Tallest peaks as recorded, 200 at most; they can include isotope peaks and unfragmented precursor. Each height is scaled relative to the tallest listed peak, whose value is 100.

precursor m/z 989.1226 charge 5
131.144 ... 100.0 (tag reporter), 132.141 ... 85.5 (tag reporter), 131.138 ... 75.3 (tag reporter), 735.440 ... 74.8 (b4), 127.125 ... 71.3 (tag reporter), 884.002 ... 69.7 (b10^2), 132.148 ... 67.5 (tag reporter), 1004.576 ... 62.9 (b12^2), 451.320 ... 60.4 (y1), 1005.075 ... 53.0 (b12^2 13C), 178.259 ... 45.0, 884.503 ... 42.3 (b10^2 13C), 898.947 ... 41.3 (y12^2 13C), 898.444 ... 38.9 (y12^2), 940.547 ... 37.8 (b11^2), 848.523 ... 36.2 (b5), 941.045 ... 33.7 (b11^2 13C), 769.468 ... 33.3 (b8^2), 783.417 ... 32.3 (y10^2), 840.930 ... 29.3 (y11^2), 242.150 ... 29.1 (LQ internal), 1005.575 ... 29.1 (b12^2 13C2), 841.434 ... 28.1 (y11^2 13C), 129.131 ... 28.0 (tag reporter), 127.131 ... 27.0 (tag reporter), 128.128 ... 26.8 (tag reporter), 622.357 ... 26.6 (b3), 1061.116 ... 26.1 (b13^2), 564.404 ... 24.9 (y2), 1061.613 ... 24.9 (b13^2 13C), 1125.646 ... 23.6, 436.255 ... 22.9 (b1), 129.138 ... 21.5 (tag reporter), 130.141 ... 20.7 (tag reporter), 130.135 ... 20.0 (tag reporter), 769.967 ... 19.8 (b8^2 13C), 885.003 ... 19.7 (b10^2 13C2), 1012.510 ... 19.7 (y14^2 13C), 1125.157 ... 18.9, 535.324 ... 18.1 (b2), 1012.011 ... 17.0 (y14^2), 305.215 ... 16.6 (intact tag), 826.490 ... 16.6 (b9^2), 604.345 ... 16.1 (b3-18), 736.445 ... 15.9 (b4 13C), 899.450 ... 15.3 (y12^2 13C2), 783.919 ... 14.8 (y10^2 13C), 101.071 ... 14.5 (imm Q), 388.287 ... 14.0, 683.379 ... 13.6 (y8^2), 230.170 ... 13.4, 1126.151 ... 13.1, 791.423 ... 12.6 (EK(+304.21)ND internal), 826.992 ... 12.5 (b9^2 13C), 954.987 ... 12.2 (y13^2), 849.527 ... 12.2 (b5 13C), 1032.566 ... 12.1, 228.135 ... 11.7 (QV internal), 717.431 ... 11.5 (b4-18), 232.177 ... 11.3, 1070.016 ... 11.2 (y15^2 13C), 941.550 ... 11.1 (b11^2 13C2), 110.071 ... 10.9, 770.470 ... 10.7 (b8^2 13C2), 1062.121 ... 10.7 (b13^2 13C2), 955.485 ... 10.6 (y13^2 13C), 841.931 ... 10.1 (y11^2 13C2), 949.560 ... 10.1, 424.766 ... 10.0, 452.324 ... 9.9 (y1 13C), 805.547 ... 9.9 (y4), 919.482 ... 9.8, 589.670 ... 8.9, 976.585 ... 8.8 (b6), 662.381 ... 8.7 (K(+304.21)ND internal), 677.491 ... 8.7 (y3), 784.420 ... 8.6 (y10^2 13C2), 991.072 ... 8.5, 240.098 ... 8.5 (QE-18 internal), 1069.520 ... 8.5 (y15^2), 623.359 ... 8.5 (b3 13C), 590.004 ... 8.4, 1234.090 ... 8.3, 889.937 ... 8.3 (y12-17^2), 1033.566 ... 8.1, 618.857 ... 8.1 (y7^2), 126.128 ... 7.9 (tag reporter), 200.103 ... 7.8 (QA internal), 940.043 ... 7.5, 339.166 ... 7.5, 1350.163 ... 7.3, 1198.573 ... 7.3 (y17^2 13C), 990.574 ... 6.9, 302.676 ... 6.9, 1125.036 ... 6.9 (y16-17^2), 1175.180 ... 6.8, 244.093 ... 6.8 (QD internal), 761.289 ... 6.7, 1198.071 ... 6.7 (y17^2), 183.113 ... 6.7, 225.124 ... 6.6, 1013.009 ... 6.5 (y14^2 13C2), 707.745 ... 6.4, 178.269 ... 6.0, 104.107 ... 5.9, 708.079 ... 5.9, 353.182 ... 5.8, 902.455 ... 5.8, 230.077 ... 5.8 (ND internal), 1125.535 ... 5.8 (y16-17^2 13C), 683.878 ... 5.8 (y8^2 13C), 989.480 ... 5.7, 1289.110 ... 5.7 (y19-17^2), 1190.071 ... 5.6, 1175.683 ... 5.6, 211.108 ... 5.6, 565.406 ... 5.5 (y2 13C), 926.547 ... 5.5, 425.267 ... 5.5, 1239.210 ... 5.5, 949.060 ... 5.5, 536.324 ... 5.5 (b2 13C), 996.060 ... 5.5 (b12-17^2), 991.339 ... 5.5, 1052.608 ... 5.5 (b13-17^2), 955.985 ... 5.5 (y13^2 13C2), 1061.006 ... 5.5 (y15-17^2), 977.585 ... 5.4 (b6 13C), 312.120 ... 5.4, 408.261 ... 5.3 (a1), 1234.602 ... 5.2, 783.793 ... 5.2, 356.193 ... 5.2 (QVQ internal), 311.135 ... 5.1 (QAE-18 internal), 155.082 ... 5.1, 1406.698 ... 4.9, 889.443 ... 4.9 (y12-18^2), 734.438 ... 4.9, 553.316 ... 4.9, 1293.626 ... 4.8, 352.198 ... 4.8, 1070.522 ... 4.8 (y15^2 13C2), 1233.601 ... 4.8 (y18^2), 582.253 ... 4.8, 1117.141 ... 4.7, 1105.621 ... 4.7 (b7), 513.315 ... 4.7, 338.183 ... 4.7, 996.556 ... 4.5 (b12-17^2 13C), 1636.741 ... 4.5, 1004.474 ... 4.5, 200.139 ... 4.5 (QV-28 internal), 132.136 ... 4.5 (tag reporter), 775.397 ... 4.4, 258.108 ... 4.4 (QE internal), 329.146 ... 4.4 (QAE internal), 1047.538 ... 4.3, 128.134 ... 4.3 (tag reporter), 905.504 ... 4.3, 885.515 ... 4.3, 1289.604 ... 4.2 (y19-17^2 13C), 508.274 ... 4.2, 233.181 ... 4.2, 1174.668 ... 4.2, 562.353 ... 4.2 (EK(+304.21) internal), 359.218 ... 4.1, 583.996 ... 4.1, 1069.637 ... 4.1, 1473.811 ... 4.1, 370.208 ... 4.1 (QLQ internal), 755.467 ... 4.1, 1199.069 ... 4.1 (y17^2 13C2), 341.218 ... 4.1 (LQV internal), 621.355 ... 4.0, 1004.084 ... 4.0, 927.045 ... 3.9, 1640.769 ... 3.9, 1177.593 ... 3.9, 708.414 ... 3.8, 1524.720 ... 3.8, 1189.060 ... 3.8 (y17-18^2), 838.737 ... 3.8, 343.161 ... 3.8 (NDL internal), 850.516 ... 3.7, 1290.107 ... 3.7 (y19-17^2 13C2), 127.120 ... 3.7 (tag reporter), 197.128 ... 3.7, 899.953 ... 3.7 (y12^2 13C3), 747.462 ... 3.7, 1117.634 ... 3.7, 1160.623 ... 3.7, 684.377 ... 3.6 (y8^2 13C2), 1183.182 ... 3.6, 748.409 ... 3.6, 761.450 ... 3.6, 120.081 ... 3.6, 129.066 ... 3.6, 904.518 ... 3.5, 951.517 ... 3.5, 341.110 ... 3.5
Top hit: (+304.21)-MVSLLQEK(+304.21)NDLQLQVQAEQDNLN(+0.98)DAEERC(+57.02)DQLIK(+304.21) (0.98)
Mods: a TMTpro tag on the N-terminus, a TMTpro tag on K8, deamidation on N23, carbamidomethylation on C29 and a TMTpro tag on K34
Calculated monoisotopic mass: 4940.5681 Da
Mass error: +1.7 ppm
Backbone bonds with an ion: 27 of 33
Protein: Myosin-6 (Myh6, Q02566)
Position in protein: 879-912
Protein's organism: Mus musculus
Measured neutral mass: 4940.577 Da

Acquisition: Sample organism: Mus musculus. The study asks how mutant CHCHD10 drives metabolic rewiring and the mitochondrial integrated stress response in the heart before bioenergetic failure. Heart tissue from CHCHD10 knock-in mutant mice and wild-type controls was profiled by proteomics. Recorded for this sample: material: heart. Protease for the digest: trypsin. Mass spectrometer Orbitrap Fusion Lumos, fragmentation HCD.